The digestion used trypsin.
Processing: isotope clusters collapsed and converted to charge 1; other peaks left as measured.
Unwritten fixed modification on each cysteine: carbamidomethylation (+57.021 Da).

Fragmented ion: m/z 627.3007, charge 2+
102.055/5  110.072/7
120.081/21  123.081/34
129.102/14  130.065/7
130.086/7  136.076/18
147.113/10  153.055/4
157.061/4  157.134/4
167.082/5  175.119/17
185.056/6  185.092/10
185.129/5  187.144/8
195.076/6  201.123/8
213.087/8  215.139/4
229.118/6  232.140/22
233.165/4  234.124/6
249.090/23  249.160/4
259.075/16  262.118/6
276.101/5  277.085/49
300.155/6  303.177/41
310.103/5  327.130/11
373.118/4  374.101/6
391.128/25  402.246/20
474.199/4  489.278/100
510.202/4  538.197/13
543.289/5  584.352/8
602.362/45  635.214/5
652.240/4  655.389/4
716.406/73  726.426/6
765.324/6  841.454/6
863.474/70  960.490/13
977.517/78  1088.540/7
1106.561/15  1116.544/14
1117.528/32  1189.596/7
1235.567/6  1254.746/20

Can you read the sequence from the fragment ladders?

The precursor has m/z 627.3007 and charge 2+, which gives a neutral mass of 1252.587 Da.

y series, read from the C-terminus, starting from water plus a proton (19.018):
y1 175.119: +156.101 = R
y2 232.140: +57.021 = G
y3 303.177: +71.037 = A
y4 402.246: +99.069 = V
y5 489.278: +87.032 = S
y6 602.362: +113.084 = L/I
y7 716.406: +114.044 = N
y8 863.474: +147.068 = F
y9 977.517: +114.043 = N
y10 1106.561: +129.044 = E
Last y ion to whole peptide (MH+): 147.03 = M(+15.99)

Reading the b ions from the N-terminus, with a proton (1.007) as the start:
b2 277.085: +276.078 = a gap consistent with E + M(+15.99)
b3 391.128: +114.043 = N
b4 538.197: +147.069 = F
b5 652.240: +114.043 = N
b6 765.324: +113.084 = L/I

Matched to M[Oxidation]ENFNISVAGR, 1252.587 Da calc. The masses do not tell L from I, so that choice is not read from the ladders.

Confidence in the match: high, 99%
Assigned peaks: 102.055 immonium E, 120.081 immonium F, 175.119 y1, 201.123 IS internal, 213.087 b2-CH4SO, 232.140 y2, 234.124 NF-CO internal, 249.090 a2, 259.075 b2-H2O, 262.118 NF internal, 277.085 b2, 303.177 y3, 327.130 b3-CH4SO, 373.118 b3-H2O, 374.101 b3-NH3, 391.128 b3, 402.246 y4, 474.199 b4-CH4SO, 489.278 y5, 510.202 a4, 538.197 b4, 584.352 y6-H2O, 602.362 y6, 635.214 b5-NH3, 652.240 b5, 716.406 y7, 765.324 b6, 863.474 y8, 960.490 y9-NH3, 977.517 y9, 1088.540 y10-H2O, 1106.561 y10